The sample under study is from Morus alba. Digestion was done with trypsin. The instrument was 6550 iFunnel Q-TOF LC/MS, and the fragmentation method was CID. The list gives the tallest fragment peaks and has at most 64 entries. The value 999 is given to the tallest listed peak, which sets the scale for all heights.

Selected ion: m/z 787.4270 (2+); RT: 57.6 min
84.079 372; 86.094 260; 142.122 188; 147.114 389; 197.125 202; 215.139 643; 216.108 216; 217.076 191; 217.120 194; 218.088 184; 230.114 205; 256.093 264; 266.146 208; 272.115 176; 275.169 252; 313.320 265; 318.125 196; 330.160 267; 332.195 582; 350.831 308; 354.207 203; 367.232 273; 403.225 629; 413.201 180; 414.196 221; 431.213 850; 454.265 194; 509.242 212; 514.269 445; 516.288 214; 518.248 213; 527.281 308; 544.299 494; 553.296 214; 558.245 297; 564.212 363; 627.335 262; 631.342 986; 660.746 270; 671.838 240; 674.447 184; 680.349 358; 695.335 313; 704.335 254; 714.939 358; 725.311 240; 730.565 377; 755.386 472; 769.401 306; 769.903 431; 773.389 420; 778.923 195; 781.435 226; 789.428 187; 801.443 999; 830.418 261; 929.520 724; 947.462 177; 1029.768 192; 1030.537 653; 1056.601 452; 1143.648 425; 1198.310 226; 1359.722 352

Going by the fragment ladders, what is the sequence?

The precursor ion (m/z 787.4270, charge 2+) has a neutral mass of 1572.839 Da.

y series from the C-terminal end, starting value H2O + H+ (19.018):
y1 147.114: +128.096 = K
y2 275.169: +128.055 = Q
y3 332.195: +57.026 = G
y4 403.225: +71.030 = A
y5 518.248: +115.023 = D
y6 631.342: +113.094 = L/I
y8 801.443: +170.101 = a mass that would fit A + V, or G + L/I
y9 929.520: +128.077 = Q
y11 1143.648: +214.128 = a mass that would fit L/I + T
y13 1359.722: +216.074 = a mass that would fit D + T, or E + S
Gap between the last y ion and the whole peptide (MH+): 214.12 = a mass that would fit L/I + T

From the N-terminus, the b series, with one proton (1.007) as its origin:
b2 215.139: +214.132 = a mass that would fit L/I + T
b4 431.213: +216.074 = a mass that would fit D + T, or E + S
b5 544.299: +113.086 = L/I
b7 773.389: +229.090 = a mass that would fit Q + T
b8 830.418: +57.029 = G
b10 1056.601: +226.183 = tentatively L/I + L/I

From b 544.299, y 929.520 and the neutral mass: 101.04 = T
From b 830.418, y 631.342 and the neutral mass: 113.09 = L/I

So far the sequence reads [gap 214.132][gap 216.074]LTQGLLDAGQK, with masses in place of the unread parts. Any L could be I.

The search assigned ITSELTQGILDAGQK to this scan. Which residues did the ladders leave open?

The gap of 214.132 is IT, calculated 214.132.
The gap of 216.074 is SE, calculated 216.075.
Whole peptide: calculated 1572.836 Da, measured 1572.839.

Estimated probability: 99%
Assigned peaks:
m/z 84.08: immonium K-NH3
m/z 86.09: immonium L/I
m/z 147.11: y1
m/z 197.13: b2-H2O
m/z 215.14: b2
m/z 230.11: internal TQ
m/z 275.17: y2
m/z 332.20: y3
m/z 403.23: y4
m/z 413.20: b4-H2O
m/z 431.21: b4
m/z 518.25: y5
m/z 544.30: b5
m/z 627.34: b6-H2O
m/z 631.34: y6
m/z 671.84: y13-NH3²⁺
m/z 680.35: y13²⁺
m/z 755.39: b7-H2O
m/z 773.39: b7
m/z 778.92: precursor-NH3²⁺
m/z 801.44: y8
m/z 830.42: b8
m/z 929.52: y9
m/z 1030.54: y10
m/z 1056.60: b10
m/z 1143.65: y11
m/z 1359.72: y13